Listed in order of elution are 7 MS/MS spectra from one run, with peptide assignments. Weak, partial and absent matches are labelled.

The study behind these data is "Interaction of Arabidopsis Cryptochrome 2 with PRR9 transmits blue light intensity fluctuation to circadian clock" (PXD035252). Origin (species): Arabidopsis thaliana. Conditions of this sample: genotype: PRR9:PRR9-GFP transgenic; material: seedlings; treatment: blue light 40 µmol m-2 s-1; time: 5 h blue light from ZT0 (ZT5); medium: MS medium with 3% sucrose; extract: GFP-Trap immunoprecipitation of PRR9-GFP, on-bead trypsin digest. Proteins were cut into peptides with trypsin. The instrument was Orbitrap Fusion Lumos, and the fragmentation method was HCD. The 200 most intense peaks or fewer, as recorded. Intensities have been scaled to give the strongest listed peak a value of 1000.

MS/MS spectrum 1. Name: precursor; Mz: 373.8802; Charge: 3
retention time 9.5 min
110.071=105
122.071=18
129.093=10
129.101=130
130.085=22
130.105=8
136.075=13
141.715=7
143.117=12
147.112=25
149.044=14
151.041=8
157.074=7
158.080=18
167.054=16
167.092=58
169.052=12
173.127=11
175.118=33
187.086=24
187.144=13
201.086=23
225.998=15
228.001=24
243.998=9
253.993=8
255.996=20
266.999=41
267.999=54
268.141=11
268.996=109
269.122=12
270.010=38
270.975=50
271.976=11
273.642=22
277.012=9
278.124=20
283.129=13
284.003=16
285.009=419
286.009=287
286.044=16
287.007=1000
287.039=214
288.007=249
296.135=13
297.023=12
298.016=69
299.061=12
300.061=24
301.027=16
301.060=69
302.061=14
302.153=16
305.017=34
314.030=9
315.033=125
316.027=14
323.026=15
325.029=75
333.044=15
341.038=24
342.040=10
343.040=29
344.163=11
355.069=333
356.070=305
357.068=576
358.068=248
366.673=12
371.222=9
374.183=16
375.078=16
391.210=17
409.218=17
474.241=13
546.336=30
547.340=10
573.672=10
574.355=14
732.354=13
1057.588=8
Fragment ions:
| m/z | ion |
|---|---|
| 147.112 | y1 |
| 574.355 | y5 |
| 296.135 | b2 |
| 409.218 | b3 |
| 273.642 | b4++ |
| 302.153 | b5++ |
| 366.673 | b6++ |
| 129.101 | y1-H2O |
| 130.085 | y1-NH3 |
| 278.124 | b2-H2O |
| 391.210 | b3-H2O |
| 167.092 | a1 |
| 268.141 | a2 |
| 110.071 | Imm-H |
| 130.105 | y1-H2O isotope |
Matches:
* H[Carbamidomethyl]TIHGEIKK: outside chance, 20%
* [Carbamidomethyl]-HTIHGEIKK: outside chance, 20%
* something else: uncertain, 60%
Same sequence; the site is what is uncertain.

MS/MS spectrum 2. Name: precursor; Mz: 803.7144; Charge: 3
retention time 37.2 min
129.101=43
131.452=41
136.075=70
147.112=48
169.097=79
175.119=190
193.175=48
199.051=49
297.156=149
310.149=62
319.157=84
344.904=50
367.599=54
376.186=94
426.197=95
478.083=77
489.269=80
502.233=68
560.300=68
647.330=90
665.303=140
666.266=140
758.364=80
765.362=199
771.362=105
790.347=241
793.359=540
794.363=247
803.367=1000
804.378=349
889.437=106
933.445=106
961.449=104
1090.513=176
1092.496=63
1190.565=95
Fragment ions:
| m/z | ion |
|---|---|
| 147.112 | y1 |
| 376.186 | y3 |
| 489.269 | y4 |
| 560.300 | y5 |
| 647.330 | y6 |
| 889.437 | y8 |
| 1090.513 | y10 |
| 502.233 | b5 |
| 665.303 | b6 |
| 793.359 | b7 |
| 961.449 | b9 |
| 129.101 | y1-H2O |
| 758.364 | y7-NH3 |
| 765.362 | a7 |
| 169.097 | int. PA |
| 297.156 | int. QPA |
| 426.197 | int. PAQE |
| 136.075 | Imm-Y |
| 794.363 | b7 isotope |
Matches:
* SRGNSYQPAQEVNSNQSALNDK selected as M+2: secure, 98%
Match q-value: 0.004

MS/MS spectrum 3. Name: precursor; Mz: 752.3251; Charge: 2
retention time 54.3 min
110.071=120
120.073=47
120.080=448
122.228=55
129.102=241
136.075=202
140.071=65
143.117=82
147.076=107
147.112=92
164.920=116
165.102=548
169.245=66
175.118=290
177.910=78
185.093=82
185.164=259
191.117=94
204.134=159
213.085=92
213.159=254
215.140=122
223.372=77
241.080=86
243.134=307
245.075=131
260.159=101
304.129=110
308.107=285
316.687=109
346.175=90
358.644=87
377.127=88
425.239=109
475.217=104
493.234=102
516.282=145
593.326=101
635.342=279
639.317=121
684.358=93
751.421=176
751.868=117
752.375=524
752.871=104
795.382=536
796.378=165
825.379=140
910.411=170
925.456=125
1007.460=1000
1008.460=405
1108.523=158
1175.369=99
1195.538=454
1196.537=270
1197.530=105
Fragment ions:
| m/z | ion |
|---|---|
| 175.118 | y1 |
| 635.342 | y5 |
| 795.382 | y6 |
| 910.411 | y7 |
| 1007.460 | y8 |
| 1108.523 | y9 |
| 1195.538 | y10 |
| 308.107 | b2 |
| 377.127 | b3-H2O |
| 185.093 | int. PS |
| 213.085 | int. PD |
| 120.080 | Imm-F |
| 136.075 | Imm-Y |
| 1008.460 | y8 isotope |
| 1196.537 | y10 isotope |
Matches:
* FC[Carbamidomethyl]STPDC[Carbamidomethyl]PSIYR selected as M+1: secure, 99%
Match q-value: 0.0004

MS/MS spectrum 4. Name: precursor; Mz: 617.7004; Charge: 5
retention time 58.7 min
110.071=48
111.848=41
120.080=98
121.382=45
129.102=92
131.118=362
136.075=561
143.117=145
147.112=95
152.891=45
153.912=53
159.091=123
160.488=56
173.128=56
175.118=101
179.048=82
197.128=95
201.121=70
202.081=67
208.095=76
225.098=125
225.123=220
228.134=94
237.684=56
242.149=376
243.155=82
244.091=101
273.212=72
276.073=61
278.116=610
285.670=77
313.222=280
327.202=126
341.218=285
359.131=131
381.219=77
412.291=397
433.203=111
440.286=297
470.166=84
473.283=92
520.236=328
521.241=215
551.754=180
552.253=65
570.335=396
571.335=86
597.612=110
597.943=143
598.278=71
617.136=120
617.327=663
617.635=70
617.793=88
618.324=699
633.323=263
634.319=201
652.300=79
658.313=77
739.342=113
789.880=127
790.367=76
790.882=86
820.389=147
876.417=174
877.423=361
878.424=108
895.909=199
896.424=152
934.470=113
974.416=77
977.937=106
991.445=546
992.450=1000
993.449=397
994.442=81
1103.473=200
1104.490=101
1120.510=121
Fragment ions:
| m/z | ion |
|---|---|
| 175.118 | y1 |
| 473.283 | y4 |
| 570.335 | y5 |
| 285.670 | y5++ |
| 934.470 | y8 |
| 225.098 | b2 |
| 739.342 | b13++ |
| 789.880 | b14++ |
| 895.909 | b16++ |
| 597.612 | b16+++ |
| 876.417 | y15-H2O++ |
| 110.071 | Imm-H |
| 136.075 | Imm-Y |
| 571.335 | y5 isotope |
| 597.943 | b16+++ isotope |
| 598.278 | b16+++ 2nd isotope |
Matches:
* SHISNVGRPNDHYTPDYPVSNYPLGQR selected as M+1: probable, 85%
* something else: outside chance, 15%
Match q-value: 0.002

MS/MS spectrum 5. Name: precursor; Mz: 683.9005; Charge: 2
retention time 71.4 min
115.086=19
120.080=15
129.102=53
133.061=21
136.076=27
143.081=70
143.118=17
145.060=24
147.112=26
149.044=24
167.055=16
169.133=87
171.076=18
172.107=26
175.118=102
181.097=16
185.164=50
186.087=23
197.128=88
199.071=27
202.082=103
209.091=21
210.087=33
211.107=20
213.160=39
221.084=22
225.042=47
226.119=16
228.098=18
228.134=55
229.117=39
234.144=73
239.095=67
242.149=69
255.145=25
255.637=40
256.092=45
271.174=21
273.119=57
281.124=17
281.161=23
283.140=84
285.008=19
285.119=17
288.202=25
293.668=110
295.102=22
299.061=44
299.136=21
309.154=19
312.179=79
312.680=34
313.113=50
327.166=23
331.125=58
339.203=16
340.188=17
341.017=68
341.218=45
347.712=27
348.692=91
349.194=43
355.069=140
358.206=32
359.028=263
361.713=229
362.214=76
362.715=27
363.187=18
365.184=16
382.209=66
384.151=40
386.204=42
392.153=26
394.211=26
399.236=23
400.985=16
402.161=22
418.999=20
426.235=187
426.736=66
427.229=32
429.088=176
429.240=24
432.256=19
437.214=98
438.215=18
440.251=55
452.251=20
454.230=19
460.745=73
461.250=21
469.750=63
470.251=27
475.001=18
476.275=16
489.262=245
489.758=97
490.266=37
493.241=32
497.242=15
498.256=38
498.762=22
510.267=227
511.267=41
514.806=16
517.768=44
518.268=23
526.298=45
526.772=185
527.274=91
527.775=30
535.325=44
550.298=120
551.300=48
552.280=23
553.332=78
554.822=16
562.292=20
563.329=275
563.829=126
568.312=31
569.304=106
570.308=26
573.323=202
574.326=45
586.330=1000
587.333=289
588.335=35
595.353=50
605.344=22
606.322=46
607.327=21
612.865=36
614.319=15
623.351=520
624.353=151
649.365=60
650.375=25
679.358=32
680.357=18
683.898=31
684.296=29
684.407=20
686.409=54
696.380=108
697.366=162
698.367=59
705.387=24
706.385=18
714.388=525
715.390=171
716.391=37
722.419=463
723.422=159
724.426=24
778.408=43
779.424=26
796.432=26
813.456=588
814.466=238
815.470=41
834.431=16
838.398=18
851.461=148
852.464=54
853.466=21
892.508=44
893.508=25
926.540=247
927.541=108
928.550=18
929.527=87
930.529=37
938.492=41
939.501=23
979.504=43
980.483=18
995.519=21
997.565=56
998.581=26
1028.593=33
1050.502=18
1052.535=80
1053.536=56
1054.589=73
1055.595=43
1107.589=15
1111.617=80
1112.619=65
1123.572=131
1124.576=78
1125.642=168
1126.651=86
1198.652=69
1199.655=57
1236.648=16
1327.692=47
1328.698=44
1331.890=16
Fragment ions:
| m/z | ion |
|---|---|
| 147.112 | y1 |
| 234.144 | y2 |
| 363.187 | y3 |
| 476.275 | y4 |
| 573.323 | y5 |
| 686.409 | y6 |
| 929.527 | y8 |
| 1028.593 | y9 |
| 514.806 | y9++ |
| 1125.642 | y10 |
| 563.329 | y10++ |
| 612.865 | y11++ |
| 143.081 | b2 |
| 242.149 | b3 |
| 339.203 | b4 |
| 129.102 | y1-H2O |
| 399.236 | y7-NH3++ |
| 554.822 | y10-NH3++ |
| 115.086 | a2 |
| 683.898 | prec++ |
| 563.829 | y10++ isotope |
| 574.326 | y5 isotope |
| 930.529 | y8 isotope |
| 1126.651 | y10 isotope |
Matches:
* AAVPVDKLPLESK: probable, 85%
* something else: outside chance, 15%
Precursor error: -0.2 ppm | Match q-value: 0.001 | Termini: one end was not made by the enzyme

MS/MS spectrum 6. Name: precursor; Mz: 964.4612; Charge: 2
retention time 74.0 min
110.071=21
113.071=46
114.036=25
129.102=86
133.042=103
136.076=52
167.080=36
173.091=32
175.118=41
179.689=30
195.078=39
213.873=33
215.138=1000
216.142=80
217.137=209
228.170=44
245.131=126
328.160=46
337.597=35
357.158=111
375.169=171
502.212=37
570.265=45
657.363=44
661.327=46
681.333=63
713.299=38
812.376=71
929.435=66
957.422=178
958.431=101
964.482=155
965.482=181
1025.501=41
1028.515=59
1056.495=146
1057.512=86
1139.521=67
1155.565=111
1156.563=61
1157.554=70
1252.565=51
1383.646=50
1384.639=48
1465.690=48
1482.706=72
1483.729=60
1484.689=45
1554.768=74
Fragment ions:
| m/z | ion |
|---|---|
| 215.138 | y2 |
| 375.169 | y3 |
| 245.131 | b2 |
| 957.422 | b9 |
| 1056.495 | b10 |
| 1155.565 | b11 |
| 1383.646 | b13 |
| 1482.706 | b14 |
| 357.158 | y3-H2O |
| 502.212 | b5-H2O |
| 1465.690 | b14-NH3 |
| 217.137 | a2 |
| 929.435 | a9 |
| 328.160 | int. VNN |
| 110.071 | Imm-H |
| 133.042 | Imm-C(cam) |
| 216.142 | y2 isotope |
| 958.431 | b9 isotope |
| 1156.563 | b11 isotope |
| 1384.639 | b13 isotope |
Matches:
* MIMGSVSNHVVNNVAC[Carbamidomethyl]PV: probable, 90%
Precursor error: -1.8 ppm | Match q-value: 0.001 | Protein: (thale cress) hypothetical protein (At3g17020, A0A384KJY5) | Location: 139-156 | Termini: one end was not made by the enzyme

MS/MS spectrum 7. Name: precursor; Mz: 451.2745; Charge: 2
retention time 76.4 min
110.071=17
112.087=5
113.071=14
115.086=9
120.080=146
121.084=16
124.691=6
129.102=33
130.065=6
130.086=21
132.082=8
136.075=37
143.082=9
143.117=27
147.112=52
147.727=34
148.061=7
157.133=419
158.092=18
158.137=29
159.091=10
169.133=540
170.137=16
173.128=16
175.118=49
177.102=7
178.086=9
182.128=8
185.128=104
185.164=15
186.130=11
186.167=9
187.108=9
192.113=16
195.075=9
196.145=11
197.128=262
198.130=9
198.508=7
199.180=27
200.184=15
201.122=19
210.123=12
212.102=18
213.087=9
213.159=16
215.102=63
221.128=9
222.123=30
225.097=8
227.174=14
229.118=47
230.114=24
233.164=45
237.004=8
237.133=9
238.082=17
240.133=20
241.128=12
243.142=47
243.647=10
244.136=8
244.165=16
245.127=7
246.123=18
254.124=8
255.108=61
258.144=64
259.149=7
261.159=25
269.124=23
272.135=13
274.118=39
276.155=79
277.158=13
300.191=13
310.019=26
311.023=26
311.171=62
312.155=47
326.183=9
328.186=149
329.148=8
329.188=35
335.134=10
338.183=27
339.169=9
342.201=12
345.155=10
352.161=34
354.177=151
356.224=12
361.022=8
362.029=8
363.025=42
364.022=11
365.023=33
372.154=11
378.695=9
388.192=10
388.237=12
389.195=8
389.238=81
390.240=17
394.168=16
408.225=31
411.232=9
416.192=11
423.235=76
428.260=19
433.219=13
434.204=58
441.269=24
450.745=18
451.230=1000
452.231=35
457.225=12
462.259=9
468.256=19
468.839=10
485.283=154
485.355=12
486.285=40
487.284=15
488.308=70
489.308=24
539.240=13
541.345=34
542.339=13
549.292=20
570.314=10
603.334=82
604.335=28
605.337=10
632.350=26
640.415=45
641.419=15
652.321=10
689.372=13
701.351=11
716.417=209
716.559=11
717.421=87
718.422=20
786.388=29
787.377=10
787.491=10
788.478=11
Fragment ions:
| m/z | ion |
|---|---|
| 147.112 | y1 |
| 276.155 | y2 |
| 389.238 | y3 |
| 488.308 | y4 |
| 603.334 | y5 |
| 716.417 | y6 |
| 185.128 | b2 |
| 129.102 | y1-H2O |
| 130.086 | y1-NH3 |
| 258.144 | y2-H2O |
| 157.133 | a2 |
| 328.186 | int. LDV |
| 342.201 | int. ILD |
| 441.269 | int. ILDV |
| 457.225 | int. DVLE |
| 158.137 | a2 isotope |
| 186.130 | b2 isotope |
| 259.149 | y2-H2O isotope |
| 277.158 | y2 isotope |
| 329.188 | int. LDV isotope |
| 390.240 | y3 isotope |
| 489.308 | y4 isotope |
| 604.335 | y5 isotope |
| 605.337 | y5 2nd isotope |
| 717.421 | y6 isotope |
| 718.422 | y6 2nd isotope |
Matches:
* AILDVLEK selected as M+1: secure, 99%
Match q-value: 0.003